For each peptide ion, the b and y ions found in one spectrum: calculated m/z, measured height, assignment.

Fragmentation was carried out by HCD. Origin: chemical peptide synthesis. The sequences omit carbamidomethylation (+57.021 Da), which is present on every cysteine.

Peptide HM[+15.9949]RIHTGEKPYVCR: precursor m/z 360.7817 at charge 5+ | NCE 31
[175.119,323][y1]  [217.613,19][y3++]  [221.105,68][b3++]  [231.120,49][b5+++]
[277.647,17][b4++]  [335.150,1000][y2]  [346.176,151][b5++]  [347.671,114][y5++]
[401.873,16][b10+++]  [411.718,82][y6++]  [416.205,42][y10+++]  [425.211,57][b7++]
[434.218,660][y3]  [441.203,26][b3]  [489.732,49][b8++]  [504.750,124][y8++]
[553.780,23][b9++]  [554.287,43][b4]  [555.274,55][y9++]  [597.281,272][y4]
[694.334,717][y5]  [822.429,33][y6]

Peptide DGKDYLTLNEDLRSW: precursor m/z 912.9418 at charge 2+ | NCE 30
[173.056,22][b2]  [205.097,31][y1]  [292.129,71][y2]  [301.151,304][b3]
[416.178,1000][b4]  [448.230,178][y3]  [561.314,992][y4]  [567.283,6][y9++]
[579.241,530][b5]  [676.341,192][y5]  [692.325,361][b6]  [767.381,52][b13++]
[793.373,116][b7]  [805.384,167][y6]  [810.897,30][b14++]  [826.918,65][y13++]
[855.428,79][y14++]  [906.457,79][b8]  [919.427,515][y7]  [1020.500,25][b9]
[1032.511,430][y8]  [1133.559,974][y9]  [1149.542,25][b10]  [1246.643,438][y10]
[1264.569,60][b11]  [1377.653,10][b12]  [1409.706,239][y11]  [1524.733,211][y12]

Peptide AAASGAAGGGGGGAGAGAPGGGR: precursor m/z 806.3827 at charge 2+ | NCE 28
[143.081,45][b2]  [175.119,48][y1]  [214.119,117][b3]  [232.140,39][y2]
[289.162,34][y3]  [301.151,47][b4]  [346.183,56][y4]  [358.172,180][b5]
[429.209,194][b6]  [443.236,1000][y5]  [500.246,158][b7]  [514.273,79][y6]
[557.268,96][b8]  [571.295,236][y7]  [592.282,48][y17++]  [614.289,58][b9]
[642.332,85][y8]  [656.311,46][y19++]  [671.311,53][b10]  [699.353,271][y9]
[699.827,188][y20++]  [735.346,184][y21++]  [770.390,67][y10]  [785.354,41][b12]
[827.412,79][y11]  [842.375,53][b13]  [884.433,111][y12]  [913.412,67][b14]
[941.455,184][y13]  [970.434,55][b15]  [998.476,201][y14]  [1041.471,66][b16]
[1055.498,329][y15]  [1112.519,767][y16]  [1169.529,260][b18]  [1183.556,353][y17]
[1254.593,63][y18]  [1311.615,79][y19]

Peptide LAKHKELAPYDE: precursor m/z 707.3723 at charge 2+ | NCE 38
[148.060,469][y1]  [185.128,207][b2]  [263.087,810][y2]  [313.223,97][b3]
[354.214,78][b6++]  [410.756,39][b7++]  [426.151,339][y3]  [446.274,261][b8++]
[450.282,184][b4]  [494.801,293][b9++]  [523.203,1000][y4]  [576.332,108][b10++]
[578.377,150][b5]  [594.241,121][y5]  [633.846,51][b11++]  [707.420,461][b6]
[820.504,179][b7]  [891.541,513][b8]  [964.462,44][y8]  [988.594,20][b9]
[1101.521,55][y9]  [1151.657,33][b10]  [1229.616,10][y10]  [1266.684,12][b11]

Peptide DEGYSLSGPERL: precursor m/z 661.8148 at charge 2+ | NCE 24
[132.102,5][y1]  [245.077,338][b2]  [288.203,56][y2]  [302.098,558][b3]
[386.222,3][y7++]  [417.246,7][y3]  [429.738,13][y8++]  [465.162,197][b4]
[511.269,44][y9++]  [514.298,195][y4]  [539.780,94][y10++]  [552.194,129][b5]
[571.320,627][y5]  [596.267,64][b11++]  [604.301,15][y11++]  [658.352,1000][y6]
[665.278,113][b6]  [752.310,92][b7]  [771.436,338][y7]  [809.331,22][b8]
[858.468,917][y8]  [1021.531,89][y9]  [1035.427,8][b10]  [1078.553,245][y10]
[1191.528,3][b11]

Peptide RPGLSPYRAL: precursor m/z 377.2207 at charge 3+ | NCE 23
[132.102,42][y1]  [203.139,6][y2]  [254.161,57][b2]  [256.153,134][b5++]
[261.655,4][y4++]  [304.679,7][b6++]  [310.182,727][y5++]  [311.183,220][b3]
[353.698,89][y6++]  [359.240,61][y3]  [424.267,682][b4]  [464.262,12][b8++]
[499.780,19][b9++]  [511.299,384][b5]  [522.303,337][y4]  [619.356,1000][y5]
[706.388,78][y6]

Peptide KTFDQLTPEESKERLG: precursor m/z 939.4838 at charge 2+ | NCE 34
[230.150,60][b2]  [345.224,141][y3]  [492.245,153][b4]  [620.304,53][b5]
[689.394,196][y6]  [733.388,60][b6]  [818.437,145][y7]  [834.436,45][b7]
[931.488,60][b8]  [1044.532,1000][y9]  [1145.580,499][y10]  [1258.664,253][y11]
[1386.722,185][y12]  [1501.749,61][y13]  [1648.818,75][y14]

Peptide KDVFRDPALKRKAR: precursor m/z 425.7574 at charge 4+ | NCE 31
[175.119,42][y1]  [244.129,4][b2]  [246.156,4][y2]  [265.680,3][y4++]
[313.879,43][y8+++]  [323.687,2][b5++]  [329.727,4][y5++]  [352.221,2][y9+++]
[374.251,14][y3]  [381.201,28][b6++]  [386.269,12][y6++]  [404.255,7][y10+++]
[453.277,65][y11+++]  [470.314,542][y8++]  [486.300,261][y12+++]  [524.642,1000][y13+++]
[527.828,15][y9++]  [761.394,2][b6]